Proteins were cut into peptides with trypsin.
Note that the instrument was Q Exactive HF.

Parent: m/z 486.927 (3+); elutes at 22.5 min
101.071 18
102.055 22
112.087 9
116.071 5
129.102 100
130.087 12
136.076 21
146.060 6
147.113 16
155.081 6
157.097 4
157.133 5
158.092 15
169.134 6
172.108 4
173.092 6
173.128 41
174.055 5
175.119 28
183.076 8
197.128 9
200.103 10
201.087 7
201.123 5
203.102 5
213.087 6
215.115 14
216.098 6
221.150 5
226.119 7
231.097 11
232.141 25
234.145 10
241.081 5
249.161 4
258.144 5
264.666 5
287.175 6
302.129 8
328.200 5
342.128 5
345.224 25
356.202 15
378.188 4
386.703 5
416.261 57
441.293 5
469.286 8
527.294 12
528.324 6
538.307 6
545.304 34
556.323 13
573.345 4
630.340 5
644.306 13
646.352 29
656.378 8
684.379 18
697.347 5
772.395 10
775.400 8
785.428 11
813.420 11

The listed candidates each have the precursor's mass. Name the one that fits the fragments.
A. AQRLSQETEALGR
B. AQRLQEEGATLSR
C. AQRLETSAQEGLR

A, that is, AQRLSQETEALGR.

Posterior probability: 0.99
Assigned peaks: {"175.119": "y1", "232.141": "y2", "345.224": "y3", "416.261": "y4", "545.304": "y5", "646.352": "y6", "775.400": "y7", "630.340": "y11^2", "200.103": "b2", "356.202": "b3", "469.286": "b4", "556.323": "b5", "684.379": "b6", "813.420": "b7", "158.092": "y1-NH3", "215.115": "y2-NH3", "328.200": "y3-NH3", "527.294": "y5-H2O", "183.076": "b2-NH3", "538.307": "b5-H2O", "172.108": "a2", "441.293": "a4", "528.324": "a5", "785.428": "a7", "173.092": "EA-CO internal", "173.128": "LS-CO internal", "201.087": "EA internal", "201.123": "LS internal", "203.102": "ET-CO internal", "213.087": "ET-H2O internal", "216.098": "SQ internal", "231.097": "ET internal", "101.071": "immonium Q", "102.055": "immonium E", "112.087": "immonium R-NH3"}